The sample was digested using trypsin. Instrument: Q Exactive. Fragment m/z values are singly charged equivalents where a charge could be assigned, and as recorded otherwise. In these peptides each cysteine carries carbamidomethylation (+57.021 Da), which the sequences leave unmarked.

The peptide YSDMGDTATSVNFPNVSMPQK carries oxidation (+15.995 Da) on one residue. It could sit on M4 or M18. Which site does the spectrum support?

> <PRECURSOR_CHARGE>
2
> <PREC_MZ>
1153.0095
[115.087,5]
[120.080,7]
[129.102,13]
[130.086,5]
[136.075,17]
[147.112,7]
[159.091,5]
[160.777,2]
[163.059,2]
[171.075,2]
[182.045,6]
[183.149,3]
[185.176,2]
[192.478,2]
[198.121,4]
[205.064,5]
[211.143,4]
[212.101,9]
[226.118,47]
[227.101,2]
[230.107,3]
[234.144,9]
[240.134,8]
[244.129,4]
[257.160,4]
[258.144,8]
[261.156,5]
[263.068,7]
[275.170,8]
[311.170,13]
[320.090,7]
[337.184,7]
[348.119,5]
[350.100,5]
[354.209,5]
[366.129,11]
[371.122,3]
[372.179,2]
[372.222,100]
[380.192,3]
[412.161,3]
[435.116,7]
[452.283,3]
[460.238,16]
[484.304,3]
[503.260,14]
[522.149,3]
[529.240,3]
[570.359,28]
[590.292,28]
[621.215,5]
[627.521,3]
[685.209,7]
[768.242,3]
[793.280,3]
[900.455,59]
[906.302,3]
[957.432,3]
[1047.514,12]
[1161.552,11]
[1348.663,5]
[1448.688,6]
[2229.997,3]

Take y4 at 503.260, y5 at 590.292 and y8 at 900.455: this evidence fits M4 and not M18. M4 carries the modification: YSDM(ox)GDTATSVNFPNVSMPQK.

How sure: secure
What each peak is:
y1	147.112
y2	275.170
y3	372.222
y4	503.260
y5	590.292
y8	900.455
y9	1047.514
y10	1161.552
b3	366.129
b6	685.209
y1-18	129.102
y1-17	130.086
y2-18	257.160
y2-17	258.144
y3-18	354.209
b3-18	348.119
b6-64	621.215
b7-18	768.242
int PQ-28	198.121
int M(ox)G	205.064
int PN	212.101
int PQ	226.118
int DM(ox)	263.068
int PNV	311.170
int DM(ox)G	320.090
int SDM(ox)	350.100
int DM(ox)GD	435.116
int PNVSM	529.240
imm. F	120.080
imm. Y	136.075